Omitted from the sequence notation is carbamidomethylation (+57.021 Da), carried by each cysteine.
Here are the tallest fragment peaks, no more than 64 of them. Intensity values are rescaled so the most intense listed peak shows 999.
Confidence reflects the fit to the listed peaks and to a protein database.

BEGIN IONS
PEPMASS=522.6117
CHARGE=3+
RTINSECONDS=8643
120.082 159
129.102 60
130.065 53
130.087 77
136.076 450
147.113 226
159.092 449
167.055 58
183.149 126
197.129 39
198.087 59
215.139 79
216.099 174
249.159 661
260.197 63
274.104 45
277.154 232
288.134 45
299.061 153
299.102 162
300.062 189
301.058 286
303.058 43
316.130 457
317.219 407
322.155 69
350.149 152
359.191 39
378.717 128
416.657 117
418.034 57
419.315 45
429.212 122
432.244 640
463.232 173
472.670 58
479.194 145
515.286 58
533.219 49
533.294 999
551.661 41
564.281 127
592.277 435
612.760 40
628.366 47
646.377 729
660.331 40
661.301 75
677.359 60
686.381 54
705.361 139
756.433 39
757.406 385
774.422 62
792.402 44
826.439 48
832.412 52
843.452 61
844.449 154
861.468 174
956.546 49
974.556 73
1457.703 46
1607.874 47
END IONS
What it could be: {"LYWELSQLTN[Deamidated]GIK": "confident, 99%"}
PTMs: deamidation on N10
Elemental formula: C73H112N16O22
Theoretical neutral mass: 1564.8137 Da
Precursor error: -0.3 ppm
Bond coverage: 10 of 12
Protein's organism: Homo sapiens
Residues whose order the peaks leave open: L1-Y2, S6-Q7
Fragment ions: y1-H2O at 129.102; y1-NH3 at 130.087; Imm-Y at 136.076; y1 at 147.113; Imm-W at 159.092; internal-LT-H2O at 197.129; internal-SQ-H2O at 198.087; internal-LT at 215.139; internal-SQ at 216.099; a2 at 249.159; y2 at 260.197; internal-TN[Deamidated]G at 274.104; b2 at 277.154; internal-WE-CO at 288.134; internal-WE at 316.130; y3 at 317.219; internal-YW-CO at 322.155; internal-YW at 350.149; y7-H2O(2+) at 378.717; internal-WEL at 429.212; y4 at 432.244; b3 at 463.232; internal-YWE at 479.194; y5-H2O at 515.286; y5 at 533.294; a4 at 564.281; b4 at 592.277; y6-H2O at 628.366; y6 at 646.377; b5 at 705.361; y7-H2O at 756.433; y7-NH3 at 757.406; y8-H2O at 843.452; y8-NH3 at 844.449; y8 at 861.468; y9-H2O at 956.546; y9 at 974.556

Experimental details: Species: Homo sapiens. Sample details: strain: OVCAR3; material: exosomes from cell culture; health: epithelial ovarian cancer; method: Q Exactive LC-MS/MS. Cleavage enzyme: trypsin. Dissociation method: HCD.